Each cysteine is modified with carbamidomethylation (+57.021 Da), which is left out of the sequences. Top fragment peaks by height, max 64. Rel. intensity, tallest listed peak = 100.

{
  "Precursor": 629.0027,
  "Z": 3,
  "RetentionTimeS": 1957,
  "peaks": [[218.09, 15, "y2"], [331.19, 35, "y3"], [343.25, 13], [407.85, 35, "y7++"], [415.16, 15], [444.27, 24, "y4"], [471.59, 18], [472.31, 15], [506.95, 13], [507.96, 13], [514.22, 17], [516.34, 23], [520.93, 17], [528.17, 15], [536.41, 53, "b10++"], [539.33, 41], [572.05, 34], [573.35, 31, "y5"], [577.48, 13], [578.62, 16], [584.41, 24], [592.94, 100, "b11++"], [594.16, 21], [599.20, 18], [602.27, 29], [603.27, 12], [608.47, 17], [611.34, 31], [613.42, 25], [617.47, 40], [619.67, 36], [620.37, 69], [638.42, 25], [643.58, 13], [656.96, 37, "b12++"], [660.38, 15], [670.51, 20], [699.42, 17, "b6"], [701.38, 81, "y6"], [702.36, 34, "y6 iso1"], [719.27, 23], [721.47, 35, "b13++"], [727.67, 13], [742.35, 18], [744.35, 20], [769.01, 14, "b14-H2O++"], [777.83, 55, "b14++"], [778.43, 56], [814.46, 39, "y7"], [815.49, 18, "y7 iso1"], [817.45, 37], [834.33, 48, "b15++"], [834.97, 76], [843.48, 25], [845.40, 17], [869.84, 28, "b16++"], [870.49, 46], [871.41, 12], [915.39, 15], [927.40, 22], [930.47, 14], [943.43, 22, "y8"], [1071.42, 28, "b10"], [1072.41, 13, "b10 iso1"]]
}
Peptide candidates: {"DNKVELGDAEIQEIIAK": "firm"}
PTMs: none | Monoisotopic mass: 1883.9840 Da | Backbone bonds with an ion: 9 of 16 | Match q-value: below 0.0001 | Protein match: Aspartyl-tRNA amidotransferase (B2M23_12265, A0A0U3EDA4) | Position in protein: 39-55 | Organism: Eubacterium limosum | Precursor neutral mass: 1883.986 Da

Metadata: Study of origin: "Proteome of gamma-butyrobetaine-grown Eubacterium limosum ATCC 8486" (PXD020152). Sample organism: Eubacterium limosum. The sample: strain: ATCC 8486; genome: CP019962.1; material: cells; treatment: gamma-butyrobetaine as growth substrate; dose: 50 mM; medium: defined anaerobic low salt medium. The proteins were cleaved with trypsin. What were the spectra measured on? Orbitrap Fusion. The fragment scans are low resolution (about ±0.5 m/z).